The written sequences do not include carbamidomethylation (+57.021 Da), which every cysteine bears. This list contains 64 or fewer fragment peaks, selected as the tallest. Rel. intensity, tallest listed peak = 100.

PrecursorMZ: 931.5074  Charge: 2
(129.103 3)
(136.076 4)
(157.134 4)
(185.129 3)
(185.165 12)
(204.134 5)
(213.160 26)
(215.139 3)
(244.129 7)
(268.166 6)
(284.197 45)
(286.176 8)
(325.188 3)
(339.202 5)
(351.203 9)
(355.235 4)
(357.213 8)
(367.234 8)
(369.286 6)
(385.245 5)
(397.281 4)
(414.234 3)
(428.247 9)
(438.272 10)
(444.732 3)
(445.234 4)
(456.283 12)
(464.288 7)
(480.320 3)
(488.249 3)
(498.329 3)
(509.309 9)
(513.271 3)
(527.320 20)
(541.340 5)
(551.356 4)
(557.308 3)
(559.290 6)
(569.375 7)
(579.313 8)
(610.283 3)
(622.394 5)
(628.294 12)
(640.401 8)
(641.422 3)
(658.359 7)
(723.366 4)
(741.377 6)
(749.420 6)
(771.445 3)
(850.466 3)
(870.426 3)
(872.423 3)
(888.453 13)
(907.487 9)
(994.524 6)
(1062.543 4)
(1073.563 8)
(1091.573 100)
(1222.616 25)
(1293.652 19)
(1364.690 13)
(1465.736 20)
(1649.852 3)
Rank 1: IVAITAAMPSGTGLDIFGK
Assignment confidence: 99%
Other possibilities: none
PTMs: none; Error: -0.9 ppm; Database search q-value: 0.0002; Protein: 1-deoxy-D-xylulose-5-phosphate synthase (dxs, A0ABX6EKD8); Observed mass: 1861.000 Da
Assigned peaks: 1091.573 is y11, 284.197 is b3, 213.160 is b2, 1222.616 is y12, 1465.736 is y15, 1293.652 is y13, 1364.690 is y14, 185.165 is a2, 351.203 is y3, 907.487 is y9, 286.176 is internal AIT, 357.213 is internal AITA, 640.401 is b7, 1073.563 is y11-18, 579.313 is y5, 244.129 is internal TAA, 464.288 is y4, 369.286 is a4, 749.420 is y7, 994.524 is y10, 268.166 is internal AIT-18, 204.134 is y2, 385.245 is internal VAIT, 622.394 is b7-18, 397.281 is b4, 157.134 is internal AI-28, 551.356 is b6-18, 215.139 is internal IT, 498.329 is b5, 185.129 is internal AI, 850.466 is y8, 771.445 is b8, 1649.852 is y17, 129.103 is y1-18, 480.320 is b5-18

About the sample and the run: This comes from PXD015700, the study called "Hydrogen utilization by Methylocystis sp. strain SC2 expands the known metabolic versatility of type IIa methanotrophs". In terms of species, the sample is from Methylocystis hydrogenophila. Experimental condition: strain: SC2; material: cells. Enzyme: trypsin. Instrument: Q Exactive.